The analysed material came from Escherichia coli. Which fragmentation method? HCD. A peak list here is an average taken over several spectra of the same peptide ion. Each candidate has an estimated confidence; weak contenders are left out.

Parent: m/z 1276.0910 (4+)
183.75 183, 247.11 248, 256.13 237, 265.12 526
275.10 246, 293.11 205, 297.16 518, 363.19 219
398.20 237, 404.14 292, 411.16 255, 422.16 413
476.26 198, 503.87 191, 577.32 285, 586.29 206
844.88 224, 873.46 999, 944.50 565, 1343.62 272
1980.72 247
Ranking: {"EYEMEVVRDKN(deam)DN(deam)C(cam)IIVC(cam)SIENFDAMGIHTGDSITVAPAQTLTDK": "20%", "EYEMEVVRDKNDN(deam)C(cam)IIVC(cam)SIEN(deam)FDAMGIHTGDSITVAPAQTLTDK": "20%", "EYEMEVVRDKN(deam)DNC(cam)IIVC(cam)SIEN(deam)FDAMGIHTGDSITVAPAQTLTDK": "20%"}
Explained peaks (top candidate): 265.12 is a2 | 275.10 is b2-18 | 293.11 is b2 | 297.16 is int. PAQ | 363.19 is y3 | 398.20 is int. PAQT | 404.14 is b3-18 | 411.16 is int. HTGD | 422.16 is b3 | 476.26 is y4 | 577.32 is y5 | 873.46 is y8 | 944.50 is y9